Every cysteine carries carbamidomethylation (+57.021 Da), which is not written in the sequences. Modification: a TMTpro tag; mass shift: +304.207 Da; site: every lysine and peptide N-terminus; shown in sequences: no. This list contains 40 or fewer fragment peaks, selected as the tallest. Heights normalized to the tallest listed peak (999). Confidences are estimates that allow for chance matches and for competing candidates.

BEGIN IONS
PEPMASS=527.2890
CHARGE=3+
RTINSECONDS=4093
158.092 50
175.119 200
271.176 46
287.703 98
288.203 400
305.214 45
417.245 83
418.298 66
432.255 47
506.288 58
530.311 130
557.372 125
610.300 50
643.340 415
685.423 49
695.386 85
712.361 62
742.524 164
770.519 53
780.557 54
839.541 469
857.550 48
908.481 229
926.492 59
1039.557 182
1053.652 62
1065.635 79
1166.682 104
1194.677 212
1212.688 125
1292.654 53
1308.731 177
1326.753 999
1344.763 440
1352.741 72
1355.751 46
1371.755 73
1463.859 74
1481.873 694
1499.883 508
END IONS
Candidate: LRPVS[Phospho]PEEIR
Match confidence: secure, 99%
Modified residues: phosphorylation on S5
Chemical formula: C60[13C]7H116N17[15N]2O22P
Error: -0.2 ppm
Neutral mass: 1578.845 Da
Residues whose order the peaks leave open: P3-V4, P6-E7
Annotation:
158.092: y1-NH3
175.119: y1
271.176: y2-NH3
287.703: b2 2+
288.203: y2
305.214: cleaved tag
417.245: y3
418.298: b1
557.372: b2-NH3
643.340: y5
712.361: y6-H3PO4
742.524: a4
770.519: b4
839.541: b5-H3PO4
908.481: y8-H3PO4
1065.635: b7-H3PO4
1194.677: b8-H3PO4
1292.654: b8

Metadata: Taxon: Mus musculus. The sample: material: chondrocytes; extract: phosphopeptide enriched (Fe-NTA); fraction: 08. The proteins had been digested by trypsin. Acquisition instrument: Orbitrap Fusion Lumos.